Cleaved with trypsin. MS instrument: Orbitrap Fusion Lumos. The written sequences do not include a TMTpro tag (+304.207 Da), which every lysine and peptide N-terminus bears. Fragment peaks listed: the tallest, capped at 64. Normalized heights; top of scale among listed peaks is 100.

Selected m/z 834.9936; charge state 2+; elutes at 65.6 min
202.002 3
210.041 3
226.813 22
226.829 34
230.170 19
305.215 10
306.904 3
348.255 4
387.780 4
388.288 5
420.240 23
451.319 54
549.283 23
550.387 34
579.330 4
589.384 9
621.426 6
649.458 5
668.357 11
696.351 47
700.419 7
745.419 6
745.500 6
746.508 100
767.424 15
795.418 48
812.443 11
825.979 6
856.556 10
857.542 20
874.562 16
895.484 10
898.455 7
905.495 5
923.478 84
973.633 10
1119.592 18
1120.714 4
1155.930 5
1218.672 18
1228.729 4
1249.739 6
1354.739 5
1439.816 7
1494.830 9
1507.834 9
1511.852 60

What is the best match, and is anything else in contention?
DQ[+0.9840]FVQPVVK (99%)

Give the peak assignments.
y4 (746.508), b5 (923.478), y1 (451.319), b4 (795.418), b3 (696.351), y2 (550.387), b1 (420.240), b2 (549.283), y5-NH3 (857.542), b7 (1119.592), b8 (1218.672), y5 (874.562), a4 (767.424), a3 (668.357), y6 (973.633), intact tag (305.215), a5 (895.484), y8 (1249.739), y3 (649.458)

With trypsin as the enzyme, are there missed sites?
The peptide contains none.

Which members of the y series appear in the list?
y1, y2, y3, y4, y5, y6 and y8.

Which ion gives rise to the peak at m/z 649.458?
m/z 649.458 = y3; the last 3 residues (VVK), charge 1+.